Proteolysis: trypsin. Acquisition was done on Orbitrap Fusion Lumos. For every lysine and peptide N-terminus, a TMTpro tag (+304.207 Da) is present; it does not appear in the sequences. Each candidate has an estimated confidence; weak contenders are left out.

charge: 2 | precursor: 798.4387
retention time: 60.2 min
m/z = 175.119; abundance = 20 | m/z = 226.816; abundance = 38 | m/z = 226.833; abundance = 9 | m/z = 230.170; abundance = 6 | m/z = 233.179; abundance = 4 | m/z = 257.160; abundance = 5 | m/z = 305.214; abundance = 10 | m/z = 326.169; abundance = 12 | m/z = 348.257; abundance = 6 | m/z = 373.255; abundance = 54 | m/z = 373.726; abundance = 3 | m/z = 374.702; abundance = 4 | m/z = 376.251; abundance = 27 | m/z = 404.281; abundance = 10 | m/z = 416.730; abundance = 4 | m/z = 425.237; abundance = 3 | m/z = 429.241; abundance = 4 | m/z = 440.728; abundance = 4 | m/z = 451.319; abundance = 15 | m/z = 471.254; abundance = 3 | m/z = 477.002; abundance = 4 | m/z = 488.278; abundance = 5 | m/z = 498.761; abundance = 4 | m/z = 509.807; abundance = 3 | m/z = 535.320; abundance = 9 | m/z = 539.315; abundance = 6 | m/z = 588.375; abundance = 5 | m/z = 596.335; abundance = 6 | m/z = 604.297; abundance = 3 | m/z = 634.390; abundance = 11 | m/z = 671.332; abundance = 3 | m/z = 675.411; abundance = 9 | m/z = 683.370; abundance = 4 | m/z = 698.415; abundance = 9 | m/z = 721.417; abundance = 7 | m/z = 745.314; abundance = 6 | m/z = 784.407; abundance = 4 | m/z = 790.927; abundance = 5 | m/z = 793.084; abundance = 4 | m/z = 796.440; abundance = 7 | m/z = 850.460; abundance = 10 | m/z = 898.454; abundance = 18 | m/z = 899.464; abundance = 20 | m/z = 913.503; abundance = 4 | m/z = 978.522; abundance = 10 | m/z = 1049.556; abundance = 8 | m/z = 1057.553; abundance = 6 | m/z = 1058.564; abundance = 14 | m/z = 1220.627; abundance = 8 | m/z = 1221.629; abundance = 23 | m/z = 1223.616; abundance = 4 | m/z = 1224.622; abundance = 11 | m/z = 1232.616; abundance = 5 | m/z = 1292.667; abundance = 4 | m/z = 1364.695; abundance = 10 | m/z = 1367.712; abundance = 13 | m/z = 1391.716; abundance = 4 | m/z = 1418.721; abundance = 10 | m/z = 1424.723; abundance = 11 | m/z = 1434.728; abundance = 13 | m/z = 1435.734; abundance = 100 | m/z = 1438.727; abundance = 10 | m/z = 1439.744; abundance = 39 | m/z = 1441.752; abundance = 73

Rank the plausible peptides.
AYGSTNPIN[+0.9840]VVR
Est. probability: 0.99

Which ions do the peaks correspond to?
175.119 y1, 257.160 y2-NH3, 305.214 cleaved tag, 326.169 internal PIN[+0.9840], 348.257 a1, 373.255 y3, 376.251 b1, 425.237 internal PIN[+0.9840]V, 471.254 y4-NH3, 488.278 y4, 539.315 b2, 596.335 b3, 683.370 b4, 698.415 y6, 784.407 b5, 898.454 b6, 899.464 b6 isotope, 913.503 y8, 1057.553 y10, 1220.627 y11, 1223.616 b9

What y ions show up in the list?
y1, y3, y4, y6, y8, y10 and y11.

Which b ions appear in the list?
b1, b2, b3, b4, b5, b6 and b9.

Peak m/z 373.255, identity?
The signal at m/z 373.255 corresponds to y3, namely the last 3 residues (VVR), charge 1+.